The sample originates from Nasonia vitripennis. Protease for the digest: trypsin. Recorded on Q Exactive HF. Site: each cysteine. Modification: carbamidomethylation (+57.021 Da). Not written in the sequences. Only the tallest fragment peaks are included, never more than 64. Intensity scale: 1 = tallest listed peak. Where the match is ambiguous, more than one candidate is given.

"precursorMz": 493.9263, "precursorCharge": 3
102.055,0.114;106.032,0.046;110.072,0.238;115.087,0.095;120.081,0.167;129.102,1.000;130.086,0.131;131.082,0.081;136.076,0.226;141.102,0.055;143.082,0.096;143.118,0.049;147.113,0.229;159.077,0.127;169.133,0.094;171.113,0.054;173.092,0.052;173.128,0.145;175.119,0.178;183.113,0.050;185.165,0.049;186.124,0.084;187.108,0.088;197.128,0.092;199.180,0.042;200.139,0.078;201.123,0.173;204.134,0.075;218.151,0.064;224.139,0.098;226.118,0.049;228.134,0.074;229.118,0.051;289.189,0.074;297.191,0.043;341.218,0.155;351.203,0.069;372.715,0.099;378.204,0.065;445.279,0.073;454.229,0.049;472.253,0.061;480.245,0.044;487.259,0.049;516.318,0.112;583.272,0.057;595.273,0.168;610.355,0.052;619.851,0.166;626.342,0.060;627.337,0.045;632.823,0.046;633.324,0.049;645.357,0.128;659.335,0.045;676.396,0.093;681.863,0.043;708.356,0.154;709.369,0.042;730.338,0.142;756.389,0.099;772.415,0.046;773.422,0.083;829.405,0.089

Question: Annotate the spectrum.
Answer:
147.113	y(1) +K
204.134	y(2) +G
351.203	y(3) +F
480.245	y(4) +E
595.273	y(5) +D
708.356	y(6) +L
632.823	y(11) 2+
659.335	b(6)
772.415	b(7) +I
129.102	y(1)-H2O
130.086	y(1)-NH3
186.124	y(2)-H2O
187.108	y(2)-NH3
378.204	b(7)-NH3 2+
102.055	imm E
120.081	imm F
633.324	y(11) 2+ iso1

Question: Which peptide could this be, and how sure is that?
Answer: SKGKEEILDEFGK (prob. 99%)

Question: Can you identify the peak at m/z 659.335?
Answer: For m/z 659.335, the assignment is b(6): the first 6 residues (SKGKEE), charge 1+.

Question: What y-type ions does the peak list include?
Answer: y1, y2, y3, y4, y5, y6 and y11.

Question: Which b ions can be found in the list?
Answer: b6 and b7.